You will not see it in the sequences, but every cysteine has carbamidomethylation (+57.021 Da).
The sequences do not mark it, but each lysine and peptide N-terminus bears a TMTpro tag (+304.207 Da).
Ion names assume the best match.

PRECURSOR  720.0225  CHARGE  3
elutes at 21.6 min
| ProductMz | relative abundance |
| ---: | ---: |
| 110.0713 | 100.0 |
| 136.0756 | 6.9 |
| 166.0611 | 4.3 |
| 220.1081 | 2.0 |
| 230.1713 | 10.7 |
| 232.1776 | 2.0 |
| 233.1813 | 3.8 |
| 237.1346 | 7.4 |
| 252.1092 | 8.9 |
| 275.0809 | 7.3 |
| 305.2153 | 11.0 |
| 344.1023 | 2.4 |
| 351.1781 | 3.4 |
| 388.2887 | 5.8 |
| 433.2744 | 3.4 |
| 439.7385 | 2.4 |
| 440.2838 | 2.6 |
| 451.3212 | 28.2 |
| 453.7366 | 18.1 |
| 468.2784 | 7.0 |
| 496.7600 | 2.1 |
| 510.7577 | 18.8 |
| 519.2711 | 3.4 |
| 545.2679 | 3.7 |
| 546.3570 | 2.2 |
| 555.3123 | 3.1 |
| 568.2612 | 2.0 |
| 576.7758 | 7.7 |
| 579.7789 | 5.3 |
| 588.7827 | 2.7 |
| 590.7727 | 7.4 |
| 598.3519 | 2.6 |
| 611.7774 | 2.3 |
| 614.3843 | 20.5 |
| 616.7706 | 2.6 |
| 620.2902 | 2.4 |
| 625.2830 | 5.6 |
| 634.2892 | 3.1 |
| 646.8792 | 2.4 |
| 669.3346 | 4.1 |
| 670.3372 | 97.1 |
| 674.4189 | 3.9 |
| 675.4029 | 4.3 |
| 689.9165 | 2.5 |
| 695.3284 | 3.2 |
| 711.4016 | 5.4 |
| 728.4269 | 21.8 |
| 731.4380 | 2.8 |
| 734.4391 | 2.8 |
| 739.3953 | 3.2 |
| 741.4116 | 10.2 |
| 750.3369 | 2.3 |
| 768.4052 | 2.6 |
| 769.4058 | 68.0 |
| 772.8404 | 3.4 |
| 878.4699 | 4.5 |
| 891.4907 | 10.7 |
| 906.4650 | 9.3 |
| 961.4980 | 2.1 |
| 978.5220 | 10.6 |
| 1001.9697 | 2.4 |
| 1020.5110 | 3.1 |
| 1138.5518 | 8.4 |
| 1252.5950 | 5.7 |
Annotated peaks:
110.0713 immonium H
136.0756 immonium Y
237.1346 int. VH
252.1092 int. HN
275.0809 int. NC
305.2153 cleaved tag
351.1781 int. VHN
440.2838 a1
451.3212 y1
453.7366 b5^2+
468.2784 b1
510.7577 b6^2+
555.3123 b2
590.7727 b7^2+
614.3843 y2
625.2830 b8-H2O^2+
634.2892 b8^2+
670.3372 b3
695.3284 y8^2+
711.4016 y3-NH3
728.4269 y3
741.4116 a4
769.4058 b4
772.8404 b10^2+
878.4699 a5
891.4907 y4
906.4650 b5
961.4980 y5-NH3
978.5220 y5
1020.5110 b6
1138.5518 y6
1252.5950 y7
Candidate: YSDVHNCSYNYK, probability 0.99
Modified residues: only the fixed ones
Calculated monoisotopic mass: 2157.0446 Da
Share of listed intensity explained: 83%
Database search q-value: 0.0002
Protein: AN1-type zinc finger protein 6 (ZFAND6, Q6FIF0)
Protein positions: 175-186
Order taken from the database: none

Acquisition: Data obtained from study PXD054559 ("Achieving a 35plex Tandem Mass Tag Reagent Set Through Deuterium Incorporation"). Species sampled: Homo sapiens. Sample details: material: cells. Enzymatic digestion was performed using trypsin. Frag. method: HCD.